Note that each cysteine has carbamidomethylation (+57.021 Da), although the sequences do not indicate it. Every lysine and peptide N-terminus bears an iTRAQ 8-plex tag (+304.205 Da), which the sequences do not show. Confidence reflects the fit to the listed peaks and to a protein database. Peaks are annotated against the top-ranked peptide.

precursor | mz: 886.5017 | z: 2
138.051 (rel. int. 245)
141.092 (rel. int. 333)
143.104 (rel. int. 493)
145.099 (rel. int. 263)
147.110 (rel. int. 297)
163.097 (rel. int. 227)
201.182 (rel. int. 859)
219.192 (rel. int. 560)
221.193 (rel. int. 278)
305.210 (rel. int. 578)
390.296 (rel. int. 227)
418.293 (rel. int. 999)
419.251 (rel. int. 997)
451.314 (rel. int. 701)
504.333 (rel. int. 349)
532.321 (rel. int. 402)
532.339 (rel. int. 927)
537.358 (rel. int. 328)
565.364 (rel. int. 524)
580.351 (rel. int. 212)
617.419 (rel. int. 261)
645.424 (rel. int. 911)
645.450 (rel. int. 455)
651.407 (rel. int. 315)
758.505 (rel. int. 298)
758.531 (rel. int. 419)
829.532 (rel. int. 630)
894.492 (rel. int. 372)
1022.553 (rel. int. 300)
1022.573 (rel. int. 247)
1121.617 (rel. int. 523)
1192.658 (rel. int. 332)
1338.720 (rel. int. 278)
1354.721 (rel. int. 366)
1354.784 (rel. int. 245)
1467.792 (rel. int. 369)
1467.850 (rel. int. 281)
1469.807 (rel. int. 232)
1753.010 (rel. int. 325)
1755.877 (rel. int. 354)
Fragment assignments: y1 +K = 451.314, y2 +E = 580.351, y3 +A = 651.407, y9 = 1354.721, b1 +L = 418.293, b2 +F = 565.364, b5 +AEE = 894.492, b6 +Q = 1022.553, b7 +V = 1121.617, b8 +A = 1192.658, a1 = 390.296
Possible peptides:
1) LFAEEQVAEK, probability 99%
Modifications: only the fixed ones | Error: -5.0 ppm | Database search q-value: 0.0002 | Neutral mass: 1770.989 Da

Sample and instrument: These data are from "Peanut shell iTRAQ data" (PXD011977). Taxon: Arachis hypogaea. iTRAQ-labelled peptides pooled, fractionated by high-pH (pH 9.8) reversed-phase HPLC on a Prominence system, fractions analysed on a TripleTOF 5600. Proteolysis was carried out with trypsin. Data acquired on TripleTOF 5600.